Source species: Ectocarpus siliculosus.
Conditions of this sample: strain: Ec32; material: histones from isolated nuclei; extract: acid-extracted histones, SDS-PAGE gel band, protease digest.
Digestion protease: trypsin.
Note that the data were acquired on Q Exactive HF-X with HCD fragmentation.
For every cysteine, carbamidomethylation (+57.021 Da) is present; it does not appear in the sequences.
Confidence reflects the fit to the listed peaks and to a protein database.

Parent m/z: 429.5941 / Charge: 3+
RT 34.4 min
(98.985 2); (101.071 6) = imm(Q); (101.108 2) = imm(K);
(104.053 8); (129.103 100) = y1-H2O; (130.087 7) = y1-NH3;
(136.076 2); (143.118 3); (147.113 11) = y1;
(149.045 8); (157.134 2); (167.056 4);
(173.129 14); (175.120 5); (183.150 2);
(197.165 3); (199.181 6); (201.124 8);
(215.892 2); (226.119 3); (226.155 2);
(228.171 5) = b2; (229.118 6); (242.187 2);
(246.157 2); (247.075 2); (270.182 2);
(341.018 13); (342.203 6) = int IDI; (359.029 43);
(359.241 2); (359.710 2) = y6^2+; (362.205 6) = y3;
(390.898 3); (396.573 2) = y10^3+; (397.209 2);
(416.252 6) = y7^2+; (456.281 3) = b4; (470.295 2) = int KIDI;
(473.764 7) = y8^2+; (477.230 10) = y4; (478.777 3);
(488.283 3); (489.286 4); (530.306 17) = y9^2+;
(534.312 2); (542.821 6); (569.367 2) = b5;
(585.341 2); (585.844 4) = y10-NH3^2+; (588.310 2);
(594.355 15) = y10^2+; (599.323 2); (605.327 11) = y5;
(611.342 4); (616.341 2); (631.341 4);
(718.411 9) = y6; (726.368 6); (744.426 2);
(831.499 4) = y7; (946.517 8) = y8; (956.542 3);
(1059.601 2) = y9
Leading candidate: VKIDILKDSQK
P(correct): 99%
Mods: none
Formula: C57H103N15O18
Error: -0.1 ppm
Bonds covered: 9 of 10
Protein: Extrinsic protein in photosystem II (Esi_0099_0089, D8LUC2)
Protein positions: 117-127
Stretches of unproven order: S9-Q10